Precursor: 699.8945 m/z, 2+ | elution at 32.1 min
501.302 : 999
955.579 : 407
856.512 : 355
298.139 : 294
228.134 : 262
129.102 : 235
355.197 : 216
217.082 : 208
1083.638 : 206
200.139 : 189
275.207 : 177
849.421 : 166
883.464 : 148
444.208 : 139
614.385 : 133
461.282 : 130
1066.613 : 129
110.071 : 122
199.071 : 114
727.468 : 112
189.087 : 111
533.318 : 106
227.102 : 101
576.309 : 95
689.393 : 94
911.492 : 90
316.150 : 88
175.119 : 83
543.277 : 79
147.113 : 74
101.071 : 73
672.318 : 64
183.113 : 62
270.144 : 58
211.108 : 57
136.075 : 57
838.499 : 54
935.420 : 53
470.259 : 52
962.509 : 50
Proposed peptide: DTVQVELIPEKK
Reliability: 0.99
Modified residues: none | Elemental formula: C62H107N15O21 | Calculated monoisotopic mass: 1397.7766 Da | Error: -1.5 ppm | Backbone bonds with an ion: 9 of 11 | Protein: Sorting nexin-8 (SNX8, Q9Y5X2) | Location: 75-86 | Taxon: Homo sapiens | Residues the ladder does not order: D1-T2, P9-E10
Fragment annotation:
147.113: y1
275.207: y2
501.302: y4
614.385: y5
727.468: y6
856.512: y7
955.579: y8
1083.638: y9
217.082: b2
316.150: b3
444.208: b4
543.277: b5
672.318: b6
129.102: y1-H2O
838.499: y7-H2O
1066.613: y9-NH3
533.318: y9-H2O²⁺
199.071: b2-H2O
298.139: b3-H2O
189.087: a2
200.139: int VQ-CO
227.102: int PE
228.134: int VQ
355.197: int PEK
470.259: int QVEL
101.071: imm Q

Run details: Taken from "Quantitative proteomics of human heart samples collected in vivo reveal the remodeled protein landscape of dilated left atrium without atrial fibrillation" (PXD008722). The biological material was derived from Homo sapiens. Digestion enzyme: trypsin. Note that the data were acquired on Q Exactive with HCD fragmentation.